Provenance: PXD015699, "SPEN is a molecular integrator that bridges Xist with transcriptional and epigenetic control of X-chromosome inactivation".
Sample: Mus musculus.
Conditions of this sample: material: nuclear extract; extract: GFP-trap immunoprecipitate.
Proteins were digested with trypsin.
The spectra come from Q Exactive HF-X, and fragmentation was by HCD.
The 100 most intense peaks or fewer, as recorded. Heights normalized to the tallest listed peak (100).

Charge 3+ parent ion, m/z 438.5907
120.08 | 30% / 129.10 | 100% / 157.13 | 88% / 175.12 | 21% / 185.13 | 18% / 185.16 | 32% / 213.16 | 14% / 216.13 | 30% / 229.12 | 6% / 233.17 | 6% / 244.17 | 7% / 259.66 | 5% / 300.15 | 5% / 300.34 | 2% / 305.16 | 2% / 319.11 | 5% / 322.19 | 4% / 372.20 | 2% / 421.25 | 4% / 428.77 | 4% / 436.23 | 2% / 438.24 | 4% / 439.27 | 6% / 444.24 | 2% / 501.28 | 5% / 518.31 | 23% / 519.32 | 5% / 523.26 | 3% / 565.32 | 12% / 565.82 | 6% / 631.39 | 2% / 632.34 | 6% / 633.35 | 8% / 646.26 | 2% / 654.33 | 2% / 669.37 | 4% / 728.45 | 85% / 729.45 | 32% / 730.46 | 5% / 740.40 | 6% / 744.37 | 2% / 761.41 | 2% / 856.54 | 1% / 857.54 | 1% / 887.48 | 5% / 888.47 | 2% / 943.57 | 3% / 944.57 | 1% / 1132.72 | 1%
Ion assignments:
m/z 175.12: y1 +R
m/z 322.19: y2 +F
m/z 421.25: y3 +V
m/z 518.31: y4 +P
m/z 259.66: y4^2+
m/z 631.39: y5 +L
m/z 728.45: y6 +P
m/z 856.54: y7 +K
m/z 428.77: y7^2+
m/z 943.57: y8 +S
m/z 565.32: y10^2+ +DA
m/z 185.13: b2 +AL
m/z 300.15: b3 +D
m/z 305.16: y2-NH3
m/z 501.28: y4-NH3
m/z 157.13: a2
m/z 216.13: internal SK
m/z 229.12: internal LD
m/z 120.08: immonium F
m/z 565.82: y10^2+ isotope
m/z 729.45: y6 isotope
m/z 730.46: y6 2nd isotope
m/z 857.54: y7 isotope
m/z 944.57: y8 isotope
Peptide candidates:
  ALDASKPLPVFR 99%
Monoisotopic mass: 1312.7503 Da; Cleavages seen: 10 of 11; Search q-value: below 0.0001; Source protein: Enhancer of polycomb homolog 1 (Epc1, Q8C9X6); Location: 10-21; Organism: Mus musculus; Observed mass: 1312.750 Da